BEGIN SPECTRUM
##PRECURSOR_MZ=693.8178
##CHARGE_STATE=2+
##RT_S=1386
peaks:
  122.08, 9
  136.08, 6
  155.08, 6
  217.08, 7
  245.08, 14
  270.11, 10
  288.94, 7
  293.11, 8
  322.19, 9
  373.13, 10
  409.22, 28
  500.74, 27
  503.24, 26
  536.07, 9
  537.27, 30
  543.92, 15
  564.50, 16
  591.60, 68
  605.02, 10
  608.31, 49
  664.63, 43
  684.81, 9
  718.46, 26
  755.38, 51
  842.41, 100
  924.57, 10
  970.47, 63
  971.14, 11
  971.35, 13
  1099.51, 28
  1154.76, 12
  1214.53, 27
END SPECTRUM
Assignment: ATDEQSFAQSFR
Certainty: 99%
PTMs: none
Molecular formula: C59H87N17O22
Theoretical neutral mass: 1385.6212 Da
Precursor error: -0.1 ppm
Observed mass: 1385.621 Da
Residues the ladder does not order: A1-T2, F11-R12
Labelled peaks: 155.08 -> b2-H2O | 217.08 -> TD internal | 245.08 -> DE internal | 270.11 -> b3-H2O | 322.19 -> y2 | 373.13 -> DEQ internal | 409.22 -> y3 | 537.27 -> y4 | 608.31 -> y5 | 684.81 -> precursor-H2O 2+ | 755.38 -> y6 | 842.41 -> y7 | 970.47 -> y8 | 1099.51 -> y9 | 1214.53 -> y10

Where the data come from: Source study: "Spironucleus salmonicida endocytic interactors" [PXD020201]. In terms of species, the sample is from Spironucleus salmonicida. The study looks at the endocytic system of Giardia lamblia and related metamonads, including clathrin heavy chain (CHC) and light chain across lineages. For Spironucleus salmonicida, HA-tagged CHC interactors were identified by native (non-cross-linked) co-immunoprecipitation, with co-IPs from non-transgenic wild-type parasites as controls. The sample: extract: native anti-HA co-immunoprecipitation eluate. Proteins were digested with trypsin. The measurements were made on Orbitrap Fusion Lumos.